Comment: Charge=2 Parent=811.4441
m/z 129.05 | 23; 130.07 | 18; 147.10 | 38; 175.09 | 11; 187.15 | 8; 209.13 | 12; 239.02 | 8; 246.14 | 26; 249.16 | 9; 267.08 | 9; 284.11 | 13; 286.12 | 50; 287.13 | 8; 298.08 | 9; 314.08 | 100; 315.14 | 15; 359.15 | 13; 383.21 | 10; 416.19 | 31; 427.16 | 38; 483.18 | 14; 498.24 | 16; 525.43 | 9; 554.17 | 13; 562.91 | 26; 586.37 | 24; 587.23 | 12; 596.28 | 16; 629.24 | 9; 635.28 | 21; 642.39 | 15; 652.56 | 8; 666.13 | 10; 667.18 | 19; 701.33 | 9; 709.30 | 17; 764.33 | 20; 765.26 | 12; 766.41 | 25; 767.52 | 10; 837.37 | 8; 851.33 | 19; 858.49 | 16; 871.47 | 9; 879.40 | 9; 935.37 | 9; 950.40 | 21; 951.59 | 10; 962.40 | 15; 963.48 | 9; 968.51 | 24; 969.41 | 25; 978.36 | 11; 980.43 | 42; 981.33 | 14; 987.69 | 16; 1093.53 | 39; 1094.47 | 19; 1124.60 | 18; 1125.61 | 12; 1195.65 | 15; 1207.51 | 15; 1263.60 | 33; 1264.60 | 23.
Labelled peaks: 129.05 (y1-H2O) | 147.10 (y1) | 246.14 (y2) | 286.12 (a3) | 314.08 (b3) | 359.15 (y3) | 416.19 (y4) | 427.16 (b4) | 498.24 (b5) | 562.91 (y10 2+) | 635.28 (b6) | 642.39 (y6) | 764.33 (b7) | 765.26 (b7 isotope) | 851.33 (b8) | 858.49 (y8) | 962.40 (b9-H2O) | 963.48 (b9-H2O isotope) | 980.43 (b9) | 981.33 (b9 isotope) | 987.69 (y9) | 1093.53 (b10) | 1094.47 (b10 isotope) | 1124.60 (y10) | 1125.61 (y10 isotope) | 1195.65 (y11) | 1263.60 (b12) | 1264.60 (b12 isotope)
What it could be:
  [Acetyl]-GDVLAHESELLGLVK - secure, 99%
Modifications: acetylation on the N-terminus
Bond coverage: 12 of 14
Species: Rattus norvegicus
Measured neutral mass: 1620.874 Da
Order taken from the database: G1-V3

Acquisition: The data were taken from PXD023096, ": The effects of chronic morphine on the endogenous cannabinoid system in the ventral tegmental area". The specimen is from Rattus norvegicus. The sample: strain: Sprague Dawley; material: ventral tegmental area tissue; extract: RIPA lysate, SDS-PAGE in-gel trypsin digest. MS instrument: Orbitrap Fusion Lumos. The fragment scans are low resolution (about ±0.5 m/z).